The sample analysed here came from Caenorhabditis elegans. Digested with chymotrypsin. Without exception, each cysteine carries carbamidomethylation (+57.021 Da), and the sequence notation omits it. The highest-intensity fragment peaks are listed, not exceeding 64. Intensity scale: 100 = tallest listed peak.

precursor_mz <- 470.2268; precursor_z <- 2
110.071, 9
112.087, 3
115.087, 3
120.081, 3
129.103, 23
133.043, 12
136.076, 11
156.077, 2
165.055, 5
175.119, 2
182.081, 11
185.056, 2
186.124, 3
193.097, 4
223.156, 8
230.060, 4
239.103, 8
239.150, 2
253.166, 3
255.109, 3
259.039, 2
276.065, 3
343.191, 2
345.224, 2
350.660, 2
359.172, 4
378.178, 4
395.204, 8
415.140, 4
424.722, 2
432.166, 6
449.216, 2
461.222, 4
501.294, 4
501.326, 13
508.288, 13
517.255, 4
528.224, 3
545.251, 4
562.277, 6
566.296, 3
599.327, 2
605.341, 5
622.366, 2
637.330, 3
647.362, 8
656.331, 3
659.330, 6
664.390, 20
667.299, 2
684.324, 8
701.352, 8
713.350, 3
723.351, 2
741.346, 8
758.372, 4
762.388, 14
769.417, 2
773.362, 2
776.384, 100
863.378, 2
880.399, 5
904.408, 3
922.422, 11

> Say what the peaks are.
y1 (182.081) | y2 (239.103) | y3 (395.204) | y4 (508.288) | y5 (664.390) | b2 (276.065) | b3 (432.166) | b4 (545.251) | b5 (701.352) | b6 (758.372) | y3-NH3 (378.178) | y5-NH3 (647.362) | y6-NH3 (762.388) | b3-NH3 (415.140) | b4-NH3 (528.224) | b5-NH3 (684.324) | b6-NH3 (741.346) | a1 (133.043) | a4 (517.255) | precursor-H2O²⁺ (461.222) | imm R-NH3 (112.087) | imm Y (136.076)

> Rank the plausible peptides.
CDRLRGY 99%

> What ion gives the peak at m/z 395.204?
m/z 395.204: y3, the last 3 residues (RGY), charge 1+.

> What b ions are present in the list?
b2, b3, b4, b5 and b6.